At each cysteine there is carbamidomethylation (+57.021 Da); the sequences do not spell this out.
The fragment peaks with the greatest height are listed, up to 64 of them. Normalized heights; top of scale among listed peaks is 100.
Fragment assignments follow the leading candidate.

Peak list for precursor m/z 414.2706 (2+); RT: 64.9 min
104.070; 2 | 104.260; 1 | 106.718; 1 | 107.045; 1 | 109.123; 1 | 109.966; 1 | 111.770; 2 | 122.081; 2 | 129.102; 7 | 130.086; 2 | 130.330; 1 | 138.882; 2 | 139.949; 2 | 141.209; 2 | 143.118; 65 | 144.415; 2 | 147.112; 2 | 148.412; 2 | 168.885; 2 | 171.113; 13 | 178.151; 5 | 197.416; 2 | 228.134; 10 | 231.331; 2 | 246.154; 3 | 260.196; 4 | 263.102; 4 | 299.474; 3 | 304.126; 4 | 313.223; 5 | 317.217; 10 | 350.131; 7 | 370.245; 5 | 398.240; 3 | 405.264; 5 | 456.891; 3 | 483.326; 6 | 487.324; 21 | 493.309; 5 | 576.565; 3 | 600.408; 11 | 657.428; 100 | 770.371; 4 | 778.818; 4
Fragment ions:
- y(1), 147.112
- y(2), 260.196
- y(3), 317.217
- y(5), 487.324
- y(6), 600.408
- y(7), 657.428
- b(2), 171.113
- b(3), 228.134
- b(5), 398.240
- y(1)-H2O, 129.102
- y(1)-NH3, 130.086
- b(6)-H2O, 493.309
- a(2), 143.118
- a(5), 370.245
- p-H2O²⁺, 405.264
Best candidate: GLGLGLGLK [0.99]
Mods: none | Formula: C38H70N10O10 | Share of listed intensity explained: 77% | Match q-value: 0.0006 | Source protein: RNA-binding protein 42 (RBM42, Q9BTD8) | Residues: 238-246 | Taxon: Homo sapiens | Order taken from the database: G1-L2

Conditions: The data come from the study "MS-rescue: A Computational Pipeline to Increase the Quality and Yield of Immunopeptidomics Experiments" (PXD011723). Organism of origin: Homo sapiens. Protease digestion: not performed. The spectra were recorded on Orbitrap Fusion Lumos.